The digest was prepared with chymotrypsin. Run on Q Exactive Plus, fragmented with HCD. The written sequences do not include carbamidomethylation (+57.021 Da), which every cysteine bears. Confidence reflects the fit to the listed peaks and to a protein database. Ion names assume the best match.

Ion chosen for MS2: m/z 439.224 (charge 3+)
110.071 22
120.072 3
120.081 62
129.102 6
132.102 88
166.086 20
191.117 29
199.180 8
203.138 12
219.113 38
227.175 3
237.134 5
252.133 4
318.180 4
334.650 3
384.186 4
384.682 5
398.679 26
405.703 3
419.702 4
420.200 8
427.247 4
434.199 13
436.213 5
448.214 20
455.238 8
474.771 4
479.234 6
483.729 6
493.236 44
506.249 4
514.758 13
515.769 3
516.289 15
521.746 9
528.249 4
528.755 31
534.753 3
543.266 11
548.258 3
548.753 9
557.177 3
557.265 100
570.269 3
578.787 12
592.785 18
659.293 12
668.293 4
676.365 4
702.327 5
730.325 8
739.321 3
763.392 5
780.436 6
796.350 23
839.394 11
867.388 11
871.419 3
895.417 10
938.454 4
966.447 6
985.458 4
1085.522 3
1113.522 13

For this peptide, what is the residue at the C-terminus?
Leucine or isoleucine (L/I)

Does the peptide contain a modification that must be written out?
None to report.

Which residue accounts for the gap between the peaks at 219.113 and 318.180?
The residue mass of valine (V) is 99.068, which matches the gap of 99.067.

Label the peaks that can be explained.
m/z 132.102: y1 +L
m/z 203.138: y2 +A
m/z 219.113: b2 +AF
m/z 318.180: b3 +V
m/z 455.238: b4 +H
m/z 871.419: b7 +MRE
m/z 436.213: b7++
m/z 985.458: b8 +N
m/z 493.236: b8++
m/z 528.755: b9++ +A
m/z 1113.522: b10 +G
m/z 557.265: b10++
m/z 592.785: b11++ +A
m/z 548.258: b10-H2O++
m/z 548.753: b10-NH3++
m/z 191.117: a2
m/z 427.247: a4
m/z 1085.522: a10
m/z 237.134: internal VH
m/z 110.071: immonium H
m/z 120.081: immonium F

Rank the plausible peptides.
AFVHMRENAGAL
How sure: confident